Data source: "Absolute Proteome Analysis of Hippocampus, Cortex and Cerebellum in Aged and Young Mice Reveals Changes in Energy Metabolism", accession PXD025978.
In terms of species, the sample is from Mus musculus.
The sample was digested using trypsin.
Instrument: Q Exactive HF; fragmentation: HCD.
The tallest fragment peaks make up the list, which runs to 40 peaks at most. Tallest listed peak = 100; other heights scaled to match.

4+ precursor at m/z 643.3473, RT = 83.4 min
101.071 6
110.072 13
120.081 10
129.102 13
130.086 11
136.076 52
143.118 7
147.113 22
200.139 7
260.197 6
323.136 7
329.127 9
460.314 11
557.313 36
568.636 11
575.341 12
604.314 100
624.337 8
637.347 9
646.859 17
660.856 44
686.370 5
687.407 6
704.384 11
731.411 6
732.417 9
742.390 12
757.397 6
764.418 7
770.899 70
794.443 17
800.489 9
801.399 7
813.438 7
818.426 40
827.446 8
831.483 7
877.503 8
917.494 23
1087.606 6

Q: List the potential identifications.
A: NLRVGSHITGGDIYGIVNEN(+0.98)SLIK
Certainty: 0.98

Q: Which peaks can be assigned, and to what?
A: 110.072 [H immonium], 129.102 [y1-H2O+], 130.086 [y1-NH3+], 136.076 [Y immonium], 147.113 [y1+], 200.139 [a2+], 260.197 [y2+], 460.314 [y4+], 575.341 [y5+], 604.314 [b12++], 660.856 [b13++], 686.370 [y6-H2O+], 704.384 [y6+], 742.390 [b14++], 764.418 [b7+], 770.899 [b15++], 801.399 [y7-NH3+], 818.426 [y7+], 827.446 [b16++], 877.503 [b8+], 917.494 [y8+], 1087.606 [y10+]

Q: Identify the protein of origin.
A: V-type proton ATPase catalytic subunit A (Atp6v1a, P50516), residues 140 to 163.

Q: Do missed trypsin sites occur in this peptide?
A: Yes, 1; the enzyme did not cut after R3.